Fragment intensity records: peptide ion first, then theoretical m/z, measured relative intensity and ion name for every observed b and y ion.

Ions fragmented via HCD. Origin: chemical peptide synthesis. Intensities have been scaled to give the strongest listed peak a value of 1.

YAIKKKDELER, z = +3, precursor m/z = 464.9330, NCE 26
(579.846,1.00) "y9²⁺"
(235.108,0.80) "b2"
(615.364,0.67) "y10²⁺"
(459.256,0.65) "y7²⁺"
(523.304,0.45) "y8²⁺"
(366.742,0.40) "b6²⁺"
(424.255,0.32) "b7²⁺"
(175.119,0.16) "y1"
(395.209,0.16) "y6²⁺"
(417.246,0.14) "y3"
(661.315,0.13) "y5"
(546.288,0.12) "y4"
(304.162,0.08) "y2"
(488.777,0.07) "b8²⁺"
(917.505,0.07) "y7"
(789.410,0.06) "y6"
(609.840,0.04) "b10²⁺"
(348.192,0.04) "b3"
(545.319,0.03) "b9²⁺"
(604.382,0.02) "b5"
(331.161,0.01) "y5²⁺"
(302.694,0.01) "b5²⁺"
(476.287,0.01) "b4"
(209.126,0.01) "y3²⁺"
(273.648,0.01) "y4²⁺"
(1045.600,0.01) "y8"
(732.477,0.01) "b6"
(847.504,0.01) "b7"

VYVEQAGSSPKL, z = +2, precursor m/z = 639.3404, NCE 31
(1015.542,1.00) "y10"
(263.139,0.95) "b2"
(916.473,0.80) "y9"
(659.372,0.34) "y7"
(787.431,0.32) "y8"
(357.250,0.30) "y3"
(588.335,0.28) "y6"
(1178.605,0.16) "y11"
(444.282,0.15) "y4"
(362.207,0.14) "b3"
(260.197,0.07) "y2"
(491.250,0.05) "b4"
(508.275,0.04) "y10²⁺"
(531.314,0.04) "y5"
(690.346,0.03) "b6"
(589.806,0.03) "y11²⁺"
(394.219,0.02) "y8²⁺"
(619.309,0.02) "b5"
(458.740,0.01) "y9²⁺"
(132.102,0.01) "y1"

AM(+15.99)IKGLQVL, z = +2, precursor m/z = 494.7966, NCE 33
(758.423,1.00) "b7"
(132.102,0.65) "y1"
(219.080,0.47) "b2"
(231.170,0.44) "y2"
(630.364,0.40) "b6"
(332.164,0.21) "b3"
(379.715,0.20) "b7²⁺"
(857.491,0.15) "b8"
(770.513,0.11) "y7"
(517.280,0.09) "b5"
(657.429,0.08) "y6"
(460.259,0.06) "b4"
(315.686,0.05) "b6²⁺"
(359.229,0.01) "y3"

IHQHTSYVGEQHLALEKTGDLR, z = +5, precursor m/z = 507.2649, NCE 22
(288.203,1.00) "y2"
(501.783,0.62) "y9²⁺"
(610.323,0.52) "y16³⁺"
(522.946,0.48) "y14³⁺"
(639.334,0.47) "y17³⁺"
(555.969,0.44) "y15³⁺"
(561.299,0.42) "y5"
(473.225,0.41) "b12³⁺"
(309.161,0.39) "b5²⁺"
(251.150,0.35) "b2"
(576.775,0.35) "b10²⁺"
(558.325,0.35) "y10²⁺"
(281.153,0.30) "y5²⁺"
(460.251,0.29) "y4"
(352.677,0.27) "b6²⁺"
(510.920,0.25) "b13³⁺"
(483.743,0.24) "b8²⁺"
(460.925,0.24) "y12³⁺"
(783.915,0.22) "y14²⁺"
(516.268,0.21) "b4"
(534.599,0.20) "b14³⁺"
(434.209,0.16) "b7²⁺"
(640.805,0.15) "b11²⁺"
(512.254,0.15) "b9²⁺"
(922.458,0.14) "b16²⁺"
(572.294,0.12) "b15³⁺"
(258.638,0.12) "b4²⁺"
(418.238,0.12) "y11³⁺"
(673.016,0.12) "y18³⁺"
(466.264,0.11) "y8²⁺"
(626.854,0.10) "y11²⁺"
(833.450,0.08) "y15²⁺"
(175.119,0.08) "y1"
(345.201,0.08) "y6²⁺"
(409.722,0.05) "y7²⁺"

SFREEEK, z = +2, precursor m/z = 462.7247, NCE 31
(649.294,1.00) "b5"
(778.337,0.85) "b6"
(147.113,0.65) "y1"
(276.155,0.34) "y2"
(520.251,0.17) "b4"
(391.209,0.13) "b3"
(690.342,0.10) "y5"
(419.209,0.08) "y6²⁺"
(235.108,0.05) "b2"
(837.410,0.04) "y6"
(405.198,0.03) "y3"
(325.151,0.02) "b5²⁺"
(389.672,0.02) "b6²⁺"

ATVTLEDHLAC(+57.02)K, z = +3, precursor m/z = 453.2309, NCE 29
(543.766,1.00) "y9²⁺"
(872.393,0.62) "y7"
(173.092,0.60) "b2"
(493.242,0.49) "y8²⁺"
(147.113,0.36) "y1"
(743.350,0.34) "y6"
(378.181,0.32) "y3"
(593.300,0.32) "y10²⁺"
(486.292,0.30) "b5"
(985.477,0.29) "y8"
(307.143,0.28) "y2"
(628.324,0.28) "y5"
(491.265,0.25) "y4"
(436.700,0.18) "y7²⁺"
(1086.525,0.17) "y9"
(372.179,0.10) "y6²⁺"
(314.665,0.05) "y5²⁺"
(373.208,0.05) "b4"
(615.335,0.03) "b6"
(643.824,0.02) "y11²⁺"
(272.160,0.02) "b3"

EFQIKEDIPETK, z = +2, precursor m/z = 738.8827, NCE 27
(474.256,1.00) "y4"
(248.160,0.64) "y2"
(405.177,0.51) "b3"
(587.340,0.47) "y5"
(959.504,0.42) "y8"
(831.409,0.29) "y7"
(890.425,0.29) "b7"
(1003.509,0.26) "b8"
(674.361,0.24) "y11²⁺"
(600.827,0.23) "y10²⁺"
(1072.589,0.21) "y9"
(518.261,0.14) "b4"
(147.113,0.13) "y1"
(702.367,0.12) "y6"
(1229.605,0.11) "b10"
(775.398,0.07) "b6"
(277.118,0.07) "b2"
(1200.647,0.05) "y10"
(377.203,0.05) "y3"
(536.798,0.04) "y9²⁺"
(1330.652,0.03) "b11"
(480.256,0.02) "y8²⁺"
(646.356,0.02) "b5"
(1100.562,0.02) "b9"
(665.830,0.02) "b11²⁺"
(615.306,0.01) "b10²⁺"
(550.785,0.01) "b9²⁺"

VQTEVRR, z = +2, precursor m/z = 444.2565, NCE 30
(175.119,1.00) "y1"
(394.722,0.69) "y6²⁺"
(660.379,0.66) "y5"
(228.134,0.59) "b2"
(713.394,0.28) "b6"
(430.288,0.19) "y3"
(788.437,0.13) "y6"
(330.693,0.13) "y5²⁺"
(559.331,0.05) "y4"
(329.182,0.05) "b3"

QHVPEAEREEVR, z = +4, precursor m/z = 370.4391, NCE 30
(444.730,1.00) "y7²⁺"
(557.778,0.65) "y9²⁺"
(274.187,0.51) "y2"
(365.193,0.40) "b3"
(509.252,0.36) "y8²⁺"
(175.119,0.32) "y1"
(409.212,0.27) "y6²⁺"
(266.125,0.19) "b2"
(344.690,0.16) "y5²⁺"
(607.312,0.11) "y10²⁺"
(532.273,0.10) "y4"
(372.188,0.08) "y9³⁺"
(403.230,0.06) "y3"
(450.897,0.01) "y11³⁺"
(296.148,0.01) "b5²⁺"

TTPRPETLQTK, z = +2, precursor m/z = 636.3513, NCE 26
(1024.542,1.00) "b9"
(535.304,0.93) "y9²⁺"
(248.160,0.93) "y2"
(896.484,0.54) "b8"
(147.113,0.37) "y1"
(1069.600,0.37) "y9"
(1125.590,0.35) "b10"
(203.103,0.34) "b2"
(456.257,0.20) "b4"
(376.219,0.19) "y3"
(512.775,0.18) "b9²⁺"
(682.352,0.18) "b6"
(816.446,0.18) "y7"
(563.299,0.17) "b10²⁺"
(590.351,0.16) "y5"
(783.400,0.16) "b7"
(585.828,0.07) "y10²⁺"
(448.745,0.06) "b8²⁺"
(489.303,0.04) "y4"